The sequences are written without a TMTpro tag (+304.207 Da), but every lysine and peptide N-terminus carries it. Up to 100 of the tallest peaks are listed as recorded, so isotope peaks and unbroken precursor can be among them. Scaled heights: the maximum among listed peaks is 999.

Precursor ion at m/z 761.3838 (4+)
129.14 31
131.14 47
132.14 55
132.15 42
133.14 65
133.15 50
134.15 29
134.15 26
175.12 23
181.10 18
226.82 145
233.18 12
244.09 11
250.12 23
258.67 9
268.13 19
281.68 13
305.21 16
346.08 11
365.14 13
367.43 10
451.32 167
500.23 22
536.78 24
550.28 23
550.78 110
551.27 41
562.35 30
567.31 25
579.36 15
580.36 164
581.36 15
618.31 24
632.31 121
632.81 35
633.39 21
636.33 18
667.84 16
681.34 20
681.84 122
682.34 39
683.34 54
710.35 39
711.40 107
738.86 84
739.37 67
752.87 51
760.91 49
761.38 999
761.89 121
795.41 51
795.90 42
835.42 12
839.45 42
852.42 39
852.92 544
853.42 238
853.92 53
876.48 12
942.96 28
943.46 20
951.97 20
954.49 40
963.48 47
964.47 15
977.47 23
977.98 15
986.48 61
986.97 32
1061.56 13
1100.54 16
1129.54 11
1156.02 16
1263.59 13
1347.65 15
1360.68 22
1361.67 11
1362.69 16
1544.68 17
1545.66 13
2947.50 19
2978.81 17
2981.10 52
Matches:
1. EAMQAGAHYVGGLDPTSVDGAMEK, 99%
Molecular formula: C118[13C]14H210N30[15N]4O43S2
Monoisotopic mass: 3041.5084 Da
Error: -0.7 ppm
Explained intensity: 79%
Bonds covered: 16 of 23
Peak assignments: 761.38: prec++++; 852.92: b(14)++; 853.42: b(14)++ isotope; 451.32: y(1); 580.36: y(2); 681.84: b(10)++; 632.31: b(9)++; 550.78: b(8)++; 711.40: y(3); 738.86: b(12)++; 739.37: b(12)++ isotope; 133.14: reporter; 986.48: b(17)-H2O++; 132.14: reporter; 853.92: b(14)++ 2nd isotope; 795.41: b(13)++; 133.15: reporter; 963.48: b(7); 131.14: reporter; 839.45: y(5); 132.15: reporter; 795.90: b(13)++ isotope; 551.27: b(8)++ isotope; 954.49: y(6); 682.34: b(10)++ isotope; 710.35: b(11)++; 632.81: b(9)++ isotope; 986.97: b(17)-H2O++ isotope; 129.14: reporter; 562.35: y(2)-H2O; 134.15: reporter; 942.96: b(16)-H2O++; 134.15: reporter; 500.23: int. PTSVD; 943.46: b(16)-H2O++ isotope; 951.97: b(16)++; 636.33: b(3); 1100.54: b(8); 305.21: cleaved tag; 1362.69: b(10); 581.36: y(2) isotope; 1263.59: b(9); 281.68: y(2)-H2O++; 835.42: b(5); 244.09: int. DGA

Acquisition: Proteins were subjected to digestion with trypsin. Measured on Orbitrap Fusion Lumos.